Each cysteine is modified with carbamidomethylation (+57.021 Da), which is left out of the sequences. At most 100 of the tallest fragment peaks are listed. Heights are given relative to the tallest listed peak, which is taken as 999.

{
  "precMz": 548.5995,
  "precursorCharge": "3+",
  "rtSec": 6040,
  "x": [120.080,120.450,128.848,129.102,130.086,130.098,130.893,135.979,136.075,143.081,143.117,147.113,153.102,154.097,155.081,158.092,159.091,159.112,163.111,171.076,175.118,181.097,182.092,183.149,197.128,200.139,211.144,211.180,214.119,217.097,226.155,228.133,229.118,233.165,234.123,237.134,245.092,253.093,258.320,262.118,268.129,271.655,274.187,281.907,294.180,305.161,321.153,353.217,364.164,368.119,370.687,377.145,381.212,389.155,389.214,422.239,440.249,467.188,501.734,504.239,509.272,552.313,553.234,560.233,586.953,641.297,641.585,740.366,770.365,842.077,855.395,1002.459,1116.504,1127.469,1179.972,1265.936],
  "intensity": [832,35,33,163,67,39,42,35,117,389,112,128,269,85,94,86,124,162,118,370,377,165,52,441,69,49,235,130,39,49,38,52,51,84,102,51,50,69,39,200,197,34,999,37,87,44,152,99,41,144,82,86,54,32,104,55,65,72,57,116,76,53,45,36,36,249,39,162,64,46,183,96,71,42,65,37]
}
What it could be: {"[+26.0157]-SGPLFNFDVHDDVR": "85%"}
Modifications: an acetaldehyde adduct on the N-terminus; Calculated mass: 1642.7740 Da; Error: +1.6 ppm; Explained intensity: 65%; Backbone bonds with an ion: 12 of 13; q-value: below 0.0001; Protein: Protein FAM50A (FAM50A, Q14320); Residues: 276-289; Taxon: Homo sapiens; Measured neutral mass: 1642.777 Da
Ion assignments: imm. F at 120.080 | a(2) at 143.081 | internal-GP at 155.081 | y(1)-NH3 at 158.092 | b(2) at 171.076 | y(1) at 175.118 | internal-PL-CO at 183.149 | internal-PL at 211.144 | internal-FN-CO at 234.123 | internal-VH at 237.134 | internal-HD at 253.093 | internal-FN at 262.118 | b(3) at 268.129 | y(2) at 274.187 | y(5)++ at 321.153 | a(4) at 353.217 | internal-HDD at 368.119 | y(6)++ at 370.687 | internal-NFD at 377.145 | b(4) at 381.212 | y(3) at 389.214 | internal-DVHD at 467.188 | y(8)++ at 501.734 | y(4) at 504.239 | y(5) at 641.297 | y(6) at 740.366 | y(7) at 855.395 | y(8) at 1002.459 | y(9) at 1116.504

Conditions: Species of origin: Homo sapiens. Sample details: strain: OCI-AML5; material: cells. Proteolysis: trypsin. Recorded with HCD fragmentation (instrument: Q Exactive HF).